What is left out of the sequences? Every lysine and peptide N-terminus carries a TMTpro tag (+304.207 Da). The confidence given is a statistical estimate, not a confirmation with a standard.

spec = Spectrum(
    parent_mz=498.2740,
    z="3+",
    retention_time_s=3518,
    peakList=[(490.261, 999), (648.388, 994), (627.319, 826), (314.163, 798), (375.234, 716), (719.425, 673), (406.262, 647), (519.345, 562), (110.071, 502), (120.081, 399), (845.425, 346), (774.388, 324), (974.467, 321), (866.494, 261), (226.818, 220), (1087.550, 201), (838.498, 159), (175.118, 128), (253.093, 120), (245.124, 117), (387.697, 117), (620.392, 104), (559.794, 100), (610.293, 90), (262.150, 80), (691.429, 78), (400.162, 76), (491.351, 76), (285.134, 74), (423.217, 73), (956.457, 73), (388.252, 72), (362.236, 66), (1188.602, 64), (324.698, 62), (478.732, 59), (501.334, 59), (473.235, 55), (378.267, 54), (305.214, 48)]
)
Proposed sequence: TIEAFHDLSR, very high
PTMs: only the fixed ones | Monoisotopic mass: 1491.8006 Da | Precursor error: -0.3 ppm | Intensity explained: 96% | Cleavages seen: 9 of 9 | Protein match: Fructose-1,6-bisphosphatase (glpX, Q6MLT6) | Position in protein: 307-316 | Precursor neutral mass: 1491.800 Da | Order not shown by the fragments: none
Fragment matches: 175.118 y1, 262.150 y2, 375.234 y3, 490.261 y4, 627.319 y5, 314.163 y5++, 774.388 y6, 387.697 y6++, 845.425 y7, 423.217 y7++, 974.467 y8, 1087.550 y9, 406.262 b1, 519.345 b2, 648.388 b3, 719.425 b4, 866.494 b5, 559.794 b7++, 245.124 y2-NH3, 473.235 y4-NH3, 610.293 y5-NH3, 956.457 y8-H2O, 478.732 y8-H2O++, 501.334 b2-H2O, 378.267 a1, 491.351 a2, 620.392 a3, 691.429 a4, 838.498 a5, 253.093 int HD, 285.134 int FH, 400.162 int FHD, 110.071 imm H, 120.081 imm F, 305.214 cleaved tag

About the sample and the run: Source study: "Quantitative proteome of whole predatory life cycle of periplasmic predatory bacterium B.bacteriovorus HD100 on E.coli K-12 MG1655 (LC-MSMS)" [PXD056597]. This one is from Bdellovibrio bacteriovorus HD100. The digestion used trypsin. Instrument of acquisition: Orbitrap Fusion Lumos.